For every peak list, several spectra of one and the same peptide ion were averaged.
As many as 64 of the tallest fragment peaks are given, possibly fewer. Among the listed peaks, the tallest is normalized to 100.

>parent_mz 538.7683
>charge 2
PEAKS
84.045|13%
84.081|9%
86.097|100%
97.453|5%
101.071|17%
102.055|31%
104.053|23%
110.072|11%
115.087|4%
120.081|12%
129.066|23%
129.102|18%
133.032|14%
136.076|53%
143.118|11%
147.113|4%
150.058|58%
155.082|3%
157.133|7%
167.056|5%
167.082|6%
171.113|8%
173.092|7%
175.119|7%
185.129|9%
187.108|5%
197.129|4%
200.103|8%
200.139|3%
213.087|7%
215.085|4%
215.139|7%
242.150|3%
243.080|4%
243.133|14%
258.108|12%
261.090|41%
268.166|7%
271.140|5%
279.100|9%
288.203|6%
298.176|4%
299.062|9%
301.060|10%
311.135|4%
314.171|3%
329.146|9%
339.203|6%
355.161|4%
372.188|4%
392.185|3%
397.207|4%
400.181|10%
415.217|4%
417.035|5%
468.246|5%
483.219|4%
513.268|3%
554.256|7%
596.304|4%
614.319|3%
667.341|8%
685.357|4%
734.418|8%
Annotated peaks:
mz,ion
86.097,Imm-L/I
150.058,y1
261.090,y2-H2O
102.055,Imm-E
104.053,Imm-M
129.066,b2
101.071,a2
243.133,LE internal
84.045,Imm-E-H2O
258.108,b3
400.181,b5
279.100,y2
329.146,b4
185.129,AL internal
667.341,b8-H2O
215.139,LT internal
173.092,TA internal
157.133,AL-CO internal
415.217,TALE internal
596.304,b7-H2O
197.129,LT-H2O internal
685.357,b8
372.188,a5
311.135,b4-H2O
513.268,b6
155.082,TA-H2O internal
314.171,ALE internal
614.319,b7
392.185,y3
Shortlist:
  GAEAALTALEM - 99%
PTMs: none; From protein: 6,7-dimethyl-8-ribityllumazine synthase (ribE, P61714); Protein positions: 137-147; Taxon: Escherichia coli; Order taken from the database: G1-A2

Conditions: The sample was taken from Escherichia coli. Note that fragmentation was by HCD.